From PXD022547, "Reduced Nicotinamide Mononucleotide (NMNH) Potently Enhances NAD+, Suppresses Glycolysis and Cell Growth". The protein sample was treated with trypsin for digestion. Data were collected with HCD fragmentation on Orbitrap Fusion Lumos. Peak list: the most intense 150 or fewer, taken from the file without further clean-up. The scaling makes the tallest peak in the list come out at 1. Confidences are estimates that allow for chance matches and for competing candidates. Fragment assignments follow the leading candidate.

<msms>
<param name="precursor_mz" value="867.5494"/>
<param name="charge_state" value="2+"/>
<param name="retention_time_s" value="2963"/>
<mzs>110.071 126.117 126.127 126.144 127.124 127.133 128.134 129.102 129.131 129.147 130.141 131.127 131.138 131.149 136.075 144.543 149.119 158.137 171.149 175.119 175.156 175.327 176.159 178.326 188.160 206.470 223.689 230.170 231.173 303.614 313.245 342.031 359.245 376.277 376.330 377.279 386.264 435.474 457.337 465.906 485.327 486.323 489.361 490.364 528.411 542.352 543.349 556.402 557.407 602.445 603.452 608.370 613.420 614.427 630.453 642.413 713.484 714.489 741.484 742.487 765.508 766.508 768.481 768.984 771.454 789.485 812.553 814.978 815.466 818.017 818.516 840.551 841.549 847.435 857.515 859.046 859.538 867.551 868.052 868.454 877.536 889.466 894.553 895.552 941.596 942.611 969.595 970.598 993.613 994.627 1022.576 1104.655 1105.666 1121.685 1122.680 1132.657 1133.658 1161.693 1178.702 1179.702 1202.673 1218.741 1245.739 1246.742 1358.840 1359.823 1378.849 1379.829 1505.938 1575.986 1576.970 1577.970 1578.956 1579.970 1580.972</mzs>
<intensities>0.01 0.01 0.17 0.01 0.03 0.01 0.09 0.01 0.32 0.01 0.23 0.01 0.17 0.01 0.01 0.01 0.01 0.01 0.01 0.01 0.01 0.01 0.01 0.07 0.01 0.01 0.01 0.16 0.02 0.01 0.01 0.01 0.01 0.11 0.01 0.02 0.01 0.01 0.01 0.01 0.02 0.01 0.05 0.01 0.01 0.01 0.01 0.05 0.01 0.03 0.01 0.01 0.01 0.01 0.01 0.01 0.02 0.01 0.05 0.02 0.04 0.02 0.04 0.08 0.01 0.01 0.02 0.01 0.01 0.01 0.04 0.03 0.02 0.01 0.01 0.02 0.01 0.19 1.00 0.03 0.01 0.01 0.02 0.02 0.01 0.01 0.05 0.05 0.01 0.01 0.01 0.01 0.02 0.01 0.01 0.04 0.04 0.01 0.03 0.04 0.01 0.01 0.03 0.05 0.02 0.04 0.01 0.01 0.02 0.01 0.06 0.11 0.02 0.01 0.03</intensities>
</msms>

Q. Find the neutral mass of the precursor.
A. Neutral mass = 2 × (m/z − 1.00728) = 1733.084 Da.

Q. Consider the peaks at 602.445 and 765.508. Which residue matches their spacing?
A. Observed 163.063, residue mass 163.063, matched to tyrosine (Y).

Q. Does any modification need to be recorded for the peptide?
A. Yes; a TMT 6/10/11-plex tag on K3 and a TMT 6/10/11-plex tag on K11.

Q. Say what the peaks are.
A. 376.277 -> y1, 489.361 -> y2, 602.445 -> y3, 765.508 -> y4, 894.553 -> y5, 993.613 -> y6, 1121.685 -> y7, 1178.702 -> y8, 768.481 -> y9(2+), 818.017 -> y10(2+), 556.402 -> b3, 613.420 -> b4, 741.484 -> b5, 840.551 -> b6, 969.595 -> b7, 1132.657 -> b8, 1245.739 -> b9, 1358.840 -> b10, 359.245 -> y1-NH3, 1104.655 -> y7-NH3, 171.149 -> a2, 528.411 -> a3, 713.484 -> a5, 812.553 -> a6, 941.596 -> a7, 859.046 -> p-NH3(2+), 867.551 -> p(2+), 543.349 -> int K[+229.1629]GQ, 642.413 -> int VK[+229.1629]GQ, 136.075 -> imm Y, 230.170 -> tag ion, 126.117 -> reporter, 126.127 -> reporter, 127.124 -> reporter, 127.133 -> reporter, 128.134 -> reporter, 129.131 -> reporter, 130.141 -> reporter, 131.138 -> reporter, 131.149 -> reporter, 231.173 -> tag ion+i, 377.279 -> y1+i, 490.364 -> y2+i, 557.407 -> b3+i, 603.452 -> y3+i, 614.427 -> b4+i, 714.489 -> a5+i, 742.487 -> b5+i, 766.508 -> y4+i, 841.549 -> b6+i, 895.552 -> y5+i, 970.598 -> b7+i, 1122.680 -> y7+i, 1133.658 -> b8+i, 1179.702 -> y8+i

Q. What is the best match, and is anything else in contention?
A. VVK[+229.1629]GQVEYLLK[+229.1629] (99%)

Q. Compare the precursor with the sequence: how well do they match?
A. The calculated m/z equals 867.5501; accordingly, the error equals -0.8 ppm.

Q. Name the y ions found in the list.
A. y1, y2, y3, y4, y5, y6, y7, y8, y9 and y10.

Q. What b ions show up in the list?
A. b3, b4, b5, b6, b7, b8, b9 and b10.

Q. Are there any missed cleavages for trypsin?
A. 1, after K3.